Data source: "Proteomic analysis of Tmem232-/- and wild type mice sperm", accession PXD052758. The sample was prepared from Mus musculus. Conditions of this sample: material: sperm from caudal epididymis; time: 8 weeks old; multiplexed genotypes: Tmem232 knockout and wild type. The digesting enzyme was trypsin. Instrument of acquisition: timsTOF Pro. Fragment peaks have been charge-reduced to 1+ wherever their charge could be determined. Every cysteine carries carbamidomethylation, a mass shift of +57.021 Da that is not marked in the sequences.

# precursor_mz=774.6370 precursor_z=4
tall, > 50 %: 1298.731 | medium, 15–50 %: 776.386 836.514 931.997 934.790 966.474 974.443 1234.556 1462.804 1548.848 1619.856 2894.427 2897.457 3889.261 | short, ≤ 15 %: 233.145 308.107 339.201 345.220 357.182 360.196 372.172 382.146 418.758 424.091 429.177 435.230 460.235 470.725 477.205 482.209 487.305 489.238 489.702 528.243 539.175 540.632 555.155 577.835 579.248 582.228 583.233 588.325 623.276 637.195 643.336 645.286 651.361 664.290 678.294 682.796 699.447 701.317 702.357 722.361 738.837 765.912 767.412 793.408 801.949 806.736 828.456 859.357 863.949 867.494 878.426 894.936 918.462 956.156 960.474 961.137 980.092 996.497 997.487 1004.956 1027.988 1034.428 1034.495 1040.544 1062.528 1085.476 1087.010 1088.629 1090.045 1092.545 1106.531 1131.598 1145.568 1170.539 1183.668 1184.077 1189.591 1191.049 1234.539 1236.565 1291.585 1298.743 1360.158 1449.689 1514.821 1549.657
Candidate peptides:
* SLGSTQRDEMEELASYPLDHHLIQLGR (prob. 90%)
Modified residues: none | Formula: C132H211N39O45S | Calculated mass: 3094.5142 Da | Matched intensity: 25% | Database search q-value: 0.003 | From protein: Collagen alpha-5(VI) chain (Col6a5, A6H584) | Observed mass: 3094.519 Da | Termini: one end was not made by the enzyme | Order not shown by the fragments: S1-E9, M10-E11, E12-L13, S15-Y16, P17-H20, L22-Q24, L25-R27
Matched peaks:
345.220  y3
357.182  b7-NH3(2+)
418.758  y7(2+)
540.632  y14(3+)
699.447  y6
738.837  b13(2+)
765.912  y13-H2O(2+)
836.514  y7
974.443  b9
1183.668  y10-H2O
1234.539  b11
1298.731  y11
1548.848  y13
1619.856  y14